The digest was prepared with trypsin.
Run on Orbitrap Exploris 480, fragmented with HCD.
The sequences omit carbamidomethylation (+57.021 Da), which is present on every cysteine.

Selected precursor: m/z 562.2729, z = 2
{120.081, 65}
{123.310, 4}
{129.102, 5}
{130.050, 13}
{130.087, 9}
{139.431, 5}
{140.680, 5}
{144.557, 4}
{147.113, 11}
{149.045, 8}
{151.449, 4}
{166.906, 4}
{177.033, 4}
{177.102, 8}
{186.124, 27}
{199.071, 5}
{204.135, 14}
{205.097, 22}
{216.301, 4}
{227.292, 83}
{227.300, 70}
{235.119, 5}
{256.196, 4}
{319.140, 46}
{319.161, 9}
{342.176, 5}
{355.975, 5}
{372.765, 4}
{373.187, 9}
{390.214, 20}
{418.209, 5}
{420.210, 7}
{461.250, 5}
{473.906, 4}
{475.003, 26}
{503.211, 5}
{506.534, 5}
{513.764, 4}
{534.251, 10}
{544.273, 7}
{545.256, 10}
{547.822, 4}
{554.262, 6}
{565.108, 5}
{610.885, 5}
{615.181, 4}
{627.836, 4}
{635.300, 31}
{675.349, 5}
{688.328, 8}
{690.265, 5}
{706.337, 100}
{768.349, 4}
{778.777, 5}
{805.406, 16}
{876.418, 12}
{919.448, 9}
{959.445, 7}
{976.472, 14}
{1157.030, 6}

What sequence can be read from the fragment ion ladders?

A neutral mass of 1122.531 Da follows from the precursor at m/z 562.2729 with charge 2+.

y ions in order from the C-terminus, measured from water plus a proton (19.018):
y1 147.113: +128.095 = K
y2 204.135: +57.022 = G
y3 319.161: +115.026 = D
y4 420.210: +101.049 = T
y5 534.251: +114.041 = N
y6 635.300: +101.049 = T
y7 706.337: +71.037 = A
y8 805.406: +99.069 = V
y9 919.448: +114.042 = N
y10 976.472: +57.024 = G
Mass difference, last y ion to MH+: 147.07 = F

For the b series, read from the N-terminus and start from a proton (1.007):
b2 205.097: +204.090 = perhaps F + G (order unknown)
b3 319.140: +114.043 = N
b4 418.209: +99.069 = V

The peptide FGNVATNTDGK is the match, with a theoretical mass of 1122.531 Da.

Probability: 0.99
Ions assigned: [(147.113, "y1"), (204.135, "y2"), (319.161, "y3"), (420.210, "y4"), (534.251, "y5"), (635.300, "y6"), (706.337, "y7"), (805.406, "y8"), (919.448, "y9"), (976.472, "y10"), (205.097, "b2"), (319.140, "b3"), (418.209, "b4"), (129.102, "y1-H2O"), (130.087, "y1-NH3"), (186.124, "y2-H2O"), (688.328, "y7-H2O"), (959.445, "y10-NH3"), (177.102, "a2"), (390.214, "a4"), (342.176, "int(GNVA)"), (120.081, "F immonium")]